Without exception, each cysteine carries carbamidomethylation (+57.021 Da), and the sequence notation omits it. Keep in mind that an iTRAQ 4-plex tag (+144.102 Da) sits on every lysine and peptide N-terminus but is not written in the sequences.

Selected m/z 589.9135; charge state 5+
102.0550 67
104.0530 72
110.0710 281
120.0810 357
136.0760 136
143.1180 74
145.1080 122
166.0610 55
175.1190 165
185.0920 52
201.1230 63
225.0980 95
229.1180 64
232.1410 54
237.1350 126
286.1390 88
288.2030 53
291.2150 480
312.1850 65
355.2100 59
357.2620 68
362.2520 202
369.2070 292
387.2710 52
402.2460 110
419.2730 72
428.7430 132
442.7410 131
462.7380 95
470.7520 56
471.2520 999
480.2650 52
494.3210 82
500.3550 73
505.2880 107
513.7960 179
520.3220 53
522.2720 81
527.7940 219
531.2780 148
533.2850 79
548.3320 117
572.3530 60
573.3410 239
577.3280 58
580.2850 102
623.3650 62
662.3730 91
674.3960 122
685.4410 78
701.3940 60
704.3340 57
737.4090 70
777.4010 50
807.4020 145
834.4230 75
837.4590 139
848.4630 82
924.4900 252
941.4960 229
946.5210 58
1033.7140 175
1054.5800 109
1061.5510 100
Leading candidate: VIHENFGIVEGLMTTVHSYT[Dehydrated]ATQK
Conf.: low
Also possible: VIHENFGIVEGLMTTVHSYTAT[Dehydrated]QK, very low
Assignments (best match): b7++ 471.2520, y1+ 291.2150, F immonium 120.0810, b5++ 369.2070, H immonium 110.0710, y7+ 924.4900, b7+ 941.4960, b8++ 527.7940, y8++ 531.2780, y6+ 837.4590, Y immonium 136.0760, b6++ 442.7410, internal-VH 237.1350, whole tag 145.1080, y5+ 674.3960, y2-NH3+ 402.2460, b8+ 1054.5800, y8+ 1061.5510, internal-HS 225.0980, b7-NH3++ 462.7380, internal-VEG 286.1390, b3+ 494.3210, y8-H2O++ 522.2720, M immonium 104.0530, y2+ 419.2730, b5+ 737.4090, b2+ 357.2620, E immonium 102.0550, b4++ 312.1850, internal-VE 229.1180, internal-TV 201.1230, b4+ 623.3650, b9++ 577.3280, y3+ 520.3220

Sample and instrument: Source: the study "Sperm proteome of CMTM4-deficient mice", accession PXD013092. The sample originates from Mus musculus. Recorded for this sample: material: sperm; itraq mix: Cmtm4 knockout and wild type. Enzymatic digestion was performed using trypsin. Instrument for these spectra: Q Exactive.